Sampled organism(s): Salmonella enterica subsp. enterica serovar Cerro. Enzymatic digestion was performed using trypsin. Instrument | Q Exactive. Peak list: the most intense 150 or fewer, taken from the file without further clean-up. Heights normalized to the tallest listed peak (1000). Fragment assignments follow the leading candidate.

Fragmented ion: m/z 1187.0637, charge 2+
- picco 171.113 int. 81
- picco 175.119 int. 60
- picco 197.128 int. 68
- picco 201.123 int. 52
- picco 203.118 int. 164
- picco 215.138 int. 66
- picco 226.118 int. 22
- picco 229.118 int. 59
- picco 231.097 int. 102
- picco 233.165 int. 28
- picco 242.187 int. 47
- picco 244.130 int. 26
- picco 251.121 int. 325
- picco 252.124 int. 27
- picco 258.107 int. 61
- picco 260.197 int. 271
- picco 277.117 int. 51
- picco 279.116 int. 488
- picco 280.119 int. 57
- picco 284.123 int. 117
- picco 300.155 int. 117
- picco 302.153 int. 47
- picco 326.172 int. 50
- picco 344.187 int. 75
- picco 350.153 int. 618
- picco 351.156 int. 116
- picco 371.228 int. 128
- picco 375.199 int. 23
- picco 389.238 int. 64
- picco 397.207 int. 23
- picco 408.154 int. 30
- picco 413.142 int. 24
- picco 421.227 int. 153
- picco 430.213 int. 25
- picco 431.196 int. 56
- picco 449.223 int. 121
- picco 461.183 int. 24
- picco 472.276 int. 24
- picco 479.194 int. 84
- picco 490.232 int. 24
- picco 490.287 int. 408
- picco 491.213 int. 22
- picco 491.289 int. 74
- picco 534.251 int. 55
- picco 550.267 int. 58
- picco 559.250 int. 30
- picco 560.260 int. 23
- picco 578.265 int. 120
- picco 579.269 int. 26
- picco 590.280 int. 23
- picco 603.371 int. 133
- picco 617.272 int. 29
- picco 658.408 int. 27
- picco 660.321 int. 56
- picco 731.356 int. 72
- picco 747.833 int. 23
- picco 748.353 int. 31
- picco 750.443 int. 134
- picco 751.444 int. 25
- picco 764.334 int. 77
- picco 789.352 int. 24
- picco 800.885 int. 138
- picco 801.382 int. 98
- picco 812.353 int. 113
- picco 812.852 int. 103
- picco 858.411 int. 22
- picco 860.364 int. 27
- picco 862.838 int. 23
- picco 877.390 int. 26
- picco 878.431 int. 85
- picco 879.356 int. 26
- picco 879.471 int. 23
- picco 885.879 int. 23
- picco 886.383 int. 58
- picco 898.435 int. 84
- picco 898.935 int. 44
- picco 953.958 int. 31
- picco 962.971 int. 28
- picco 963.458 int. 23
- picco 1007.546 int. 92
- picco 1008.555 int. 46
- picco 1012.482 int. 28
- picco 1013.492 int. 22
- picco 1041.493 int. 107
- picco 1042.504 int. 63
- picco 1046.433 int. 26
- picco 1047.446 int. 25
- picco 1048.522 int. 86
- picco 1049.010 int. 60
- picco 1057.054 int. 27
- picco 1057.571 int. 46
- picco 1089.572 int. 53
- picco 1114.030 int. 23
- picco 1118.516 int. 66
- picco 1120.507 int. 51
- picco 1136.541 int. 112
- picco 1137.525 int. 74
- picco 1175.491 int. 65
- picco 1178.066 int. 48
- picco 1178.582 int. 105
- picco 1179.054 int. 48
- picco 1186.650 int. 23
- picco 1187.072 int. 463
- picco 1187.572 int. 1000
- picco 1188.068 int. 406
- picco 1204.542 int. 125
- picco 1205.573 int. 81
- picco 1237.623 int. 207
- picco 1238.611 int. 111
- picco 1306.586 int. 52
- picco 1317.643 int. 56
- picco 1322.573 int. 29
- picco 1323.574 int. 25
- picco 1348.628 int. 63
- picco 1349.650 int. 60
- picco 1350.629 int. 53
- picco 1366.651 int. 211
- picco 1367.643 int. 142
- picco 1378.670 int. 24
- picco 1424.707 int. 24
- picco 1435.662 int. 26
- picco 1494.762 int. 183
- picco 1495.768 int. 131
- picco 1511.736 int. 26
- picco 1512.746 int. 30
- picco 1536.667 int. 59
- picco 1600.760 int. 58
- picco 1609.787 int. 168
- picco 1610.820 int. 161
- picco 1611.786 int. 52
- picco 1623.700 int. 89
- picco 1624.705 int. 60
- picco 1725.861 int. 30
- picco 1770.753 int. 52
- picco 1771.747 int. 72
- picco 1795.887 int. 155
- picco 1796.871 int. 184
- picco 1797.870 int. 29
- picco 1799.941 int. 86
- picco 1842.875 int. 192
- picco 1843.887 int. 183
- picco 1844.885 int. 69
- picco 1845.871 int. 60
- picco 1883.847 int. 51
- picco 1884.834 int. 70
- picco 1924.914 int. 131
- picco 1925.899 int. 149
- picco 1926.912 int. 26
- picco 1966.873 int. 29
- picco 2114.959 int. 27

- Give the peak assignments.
  171.113 (internal-AV), 197.128 (internal-IT-H2O), 201.123 (internal-VE-CO), 215.138 (internal-IT), 229.118 (internal-VE), 231.097 (internal-ET), 242.187 (y2-H2O), 244.130 (internal-DK), 251.121 (a2), 252.124 (a2+i), 258.107 (internal-EQ), 260.197 (y2), 277.117 (internal-EF), 279.116 (b2), 280.119 (b2+i), 300.155 (internal-AVE), 302.153 (internal-MAV), 350.153 (b3), 351.156 (b3+i), 371.228 (y3-H2O), 389.238 (y3), 421.227 (a4), 431.196 (internal-MAVE), 449.223 (b4), 472.276 (y4-H2O), 490.287 (y4), 491.289 (y4+i), 550.267 (a5), 559.250 (internal-EWDK), 578.265 (b5), 579.269 (b5+i), 603.371 (y5), 747.833 (b12²⁺), 750.443 (y6), 751.444 (y6+i), 764.334 (b6), 812.353 (b13²⁺), 812.852 (b13²⁺+i), 877.390 (b14-NH3²⁺), 879.356 (b7), 879.471 (y7), 885.879 (b14²⁺), 898.435 (y14²⁺), 898.935 (y14²⁺+i), 953.958 (y15-H2O²⁺), 962.971 (y15²⁺), 1007.546 (y8), 1008.555 (y8+i), 1012.482 (y16²⁺), 1114.030 (b18²⁺), 1118.516 (b9-H2O), 1178.066 (p-H2O²⁺), 1187.072 (p²⁺), 1187.572 (p²⁺+i), 1188.068 (p²⁺+2i), 1237.623 (y10), 1349.650 (y11-NH3), 1366.651 (y11), 1367.643 (y11+i), 1494.762 (y12), 1495.768 (y12+i), 1609.787 (y13), 1623.700 (b13), 1624.705 (b13+i), 1770.753 (b14), 1771.747 (b14+i), 1795.887 (y14), 1883.847 (b15), 1924.914 (y15), 1966.873 (b16-H2O)

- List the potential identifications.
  {"FMAVEWDKETEQEFITEIK": 0.99}

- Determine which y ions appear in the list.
  y2, y3, y4, y5, y6, y7, y8, y10, y11, y12, y13, y14, y15 and y16.

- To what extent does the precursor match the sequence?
  Against the calculated m/z of 1187.0696, the error is -5.0 ppm.

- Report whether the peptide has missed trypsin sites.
  Cleavage did not occur after K8; the total is 1.